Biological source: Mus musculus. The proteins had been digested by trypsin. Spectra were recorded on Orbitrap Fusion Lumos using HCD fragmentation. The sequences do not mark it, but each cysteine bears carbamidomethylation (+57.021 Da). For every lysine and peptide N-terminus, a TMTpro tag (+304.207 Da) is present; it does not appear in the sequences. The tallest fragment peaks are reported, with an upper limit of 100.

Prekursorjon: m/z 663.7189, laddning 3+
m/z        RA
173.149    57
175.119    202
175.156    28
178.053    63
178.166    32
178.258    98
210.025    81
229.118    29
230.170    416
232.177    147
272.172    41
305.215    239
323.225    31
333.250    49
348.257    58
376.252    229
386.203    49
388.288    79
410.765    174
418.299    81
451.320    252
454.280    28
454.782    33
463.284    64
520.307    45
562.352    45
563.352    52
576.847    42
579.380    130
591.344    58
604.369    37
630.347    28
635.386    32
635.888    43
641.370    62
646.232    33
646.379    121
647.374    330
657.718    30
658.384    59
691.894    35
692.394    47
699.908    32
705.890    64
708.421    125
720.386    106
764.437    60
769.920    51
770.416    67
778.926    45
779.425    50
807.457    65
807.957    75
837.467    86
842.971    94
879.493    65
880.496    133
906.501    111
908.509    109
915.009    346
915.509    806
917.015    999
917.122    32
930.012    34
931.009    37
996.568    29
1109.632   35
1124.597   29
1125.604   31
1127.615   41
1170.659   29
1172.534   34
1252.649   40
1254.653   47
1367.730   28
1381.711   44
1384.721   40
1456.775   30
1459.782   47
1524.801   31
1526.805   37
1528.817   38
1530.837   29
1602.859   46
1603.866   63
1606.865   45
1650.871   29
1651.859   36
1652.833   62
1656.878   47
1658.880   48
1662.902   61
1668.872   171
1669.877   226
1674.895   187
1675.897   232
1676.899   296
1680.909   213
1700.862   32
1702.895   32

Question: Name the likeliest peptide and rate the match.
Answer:
* ASGAEKEEQK	99%

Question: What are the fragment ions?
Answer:
305.215,cleaved tag
348.257,a1
376.252,b1
451.320,y1
463.284,b2
520.307,b3
562.352,y2-NH3
563.352,a4
576.847,b6(2+)
579.380,y2
591.344,b4
635.386,y5(2+)
635.888,y5(2+) 13C
641.370,b7(2+)
657.718,precursor-H2O(3+)
692.394,a5
699.908,y6(2+)
705.890,b8(2+)
708.421,y3
720.386,b5
769.920,b9(2+)
770.416,b9(2+) 13C
807.457,y9(2+)
807.957,y9(2+) 13C
837.467,y4